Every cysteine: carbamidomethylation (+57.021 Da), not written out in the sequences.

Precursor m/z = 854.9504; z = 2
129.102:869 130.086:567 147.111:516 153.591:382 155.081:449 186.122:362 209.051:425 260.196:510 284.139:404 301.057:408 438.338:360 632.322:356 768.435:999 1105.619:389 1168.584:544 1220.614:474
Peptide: GKTTTDHISPAGPWLK
Probability: 90%
Modified residues: none
Chemical formula: C77H121N21O23
Precursor mass error: -4.8 ppm
Matched intensity: 68%
Bond coverage: 6 of 15
Assignments:
129.102  y1-H2O
130.086  y1-NH3
147.111  y1
155.081  internal-GP
186.122  b2
260.196  y2
284.139  internal-PW
632.322  b13^2
768.435  y7
1105.619  y10

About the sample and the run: organism=Nitrospira moscoviensis. Protease for the digest: trypsin. Mass spectrometer: Q Exactive.